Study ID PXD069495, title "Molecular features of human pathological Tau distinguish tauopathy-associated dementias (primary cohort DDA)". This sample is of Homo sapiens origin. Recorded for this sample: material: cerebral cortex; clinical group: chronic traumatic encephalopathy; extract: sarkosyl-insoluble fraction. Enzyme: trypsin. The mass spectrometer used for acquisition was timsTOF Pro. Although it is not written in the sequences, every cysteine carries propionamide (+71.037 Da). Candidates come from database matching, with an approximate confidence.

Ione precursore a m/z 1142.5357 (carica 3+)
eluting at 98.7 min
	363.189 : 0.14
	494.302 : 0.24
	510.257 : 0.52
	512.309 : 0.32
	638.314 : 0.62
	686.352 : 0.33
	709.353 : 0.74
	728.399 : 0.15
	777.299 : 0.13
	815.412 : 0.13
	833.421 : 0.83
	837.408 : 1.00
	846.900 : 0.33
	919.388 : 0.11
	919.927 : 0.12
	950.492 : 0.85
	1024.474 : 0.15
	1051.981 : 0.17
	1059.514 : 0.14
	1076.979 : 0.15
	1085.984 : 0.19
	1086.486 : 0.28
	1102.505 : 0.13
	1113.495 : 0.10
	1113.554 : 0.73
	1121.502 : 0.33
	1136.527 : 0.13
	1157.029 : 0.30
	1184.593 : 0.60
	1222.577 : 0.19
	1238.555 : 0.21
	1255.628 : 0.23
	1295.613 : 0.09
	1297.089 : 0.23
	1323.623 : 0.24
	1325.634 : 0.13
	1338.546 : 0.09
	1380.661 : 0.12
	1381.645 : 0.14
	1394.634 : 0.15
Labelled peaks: {"363.189": "y3", "494.302": "b5-H2O", "510.257": "y4", "512.309": "b5", "638.314": "y5", "686.352": "b6", "709.353": "y6", "815.412": "b7-H2O", "833.421": "b7", "837.408": "y7", "950.492": "y8", "1051.981": "y19(2+)", "1059.514": "b9", "1102.505": "y20(2+)", "1113.554": "y9", "1136.527": "p-H2O(3+)", "1184.593": "y10", "1222.577": "b10", "1255.628": "y11", "1297.089": "y23(2+)", "1323.623": "b11", "1380.661": "b12"}
Putative peptide: SPLTICFPEYTGPNTYEDAAAYIQAQFESK
P(correct): 0.99
Monoisotopic mass: 3424.5809 Da
Bond coverage: 16 of 29
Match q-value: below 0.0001
Organism: Homo sapiens